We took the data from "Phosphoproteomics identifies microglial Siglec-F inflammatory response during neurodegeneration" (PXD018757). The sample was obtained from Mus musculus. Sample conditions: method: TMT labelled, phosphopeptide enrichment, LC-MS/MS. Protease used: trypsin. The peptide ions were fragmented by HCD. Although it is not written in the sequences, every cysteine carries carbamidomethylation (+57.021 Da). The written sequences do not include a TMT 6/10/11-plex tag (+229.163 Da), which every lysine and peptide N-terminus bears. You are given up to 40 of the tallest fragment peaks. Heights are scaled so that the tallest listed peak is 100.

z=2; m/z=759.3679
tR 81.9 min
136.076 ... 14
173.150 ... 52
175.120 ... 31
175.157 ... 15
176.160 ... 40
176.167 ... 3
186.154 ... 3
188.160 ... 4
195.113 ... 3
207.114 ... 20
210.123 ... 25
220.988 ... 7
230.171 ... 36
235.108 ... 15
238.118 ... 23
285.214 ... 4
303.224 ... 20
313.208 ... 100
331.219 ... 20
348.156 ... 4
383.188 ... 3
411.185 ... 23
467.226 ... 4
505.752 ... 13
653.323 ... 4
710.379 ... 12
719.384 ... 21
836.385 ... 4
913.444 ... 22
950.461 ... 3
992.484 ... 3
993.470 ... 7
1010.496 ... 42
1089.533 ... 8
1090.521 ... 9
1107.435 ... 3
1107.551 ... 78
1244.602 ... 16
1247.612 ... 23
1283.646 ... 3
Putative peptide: T[+79.9663]PPPYSVYER
Reliability: 99%
PTMs: phosphorylation on T1; Molecular formula: C64[13C]4H102N14[15N]O22P; Calculated mass: 1516.7166 Da; Mass error: +3.1 ppm; Matched intensity: 42%; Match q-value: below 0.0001; From protein: Dedicator of cytokinesis protein 4 (Dock4, P59764); Protein's organism: Mus musculus; Order taken from the database: P4-Y5, S6-V7, Y8-E9
Peaks accounted for: y9 (1107.551) | y8 (1010.496) | intact tag (230.171) | y1 (175.120) | b1 (411.185) | y7 (913.444) | imm. Y (136.076) | y8^2+ (505.752) | prec-H3PO4^2+ (710.379) | y9-NH3 (1090.521) | y9-H2O (1089.533) | y8-NH3 (993.470) | PYS internal (348.156) | y3 (467.226) | y5 (653.323) | y8-H2O (992.484) | a1 (383.188)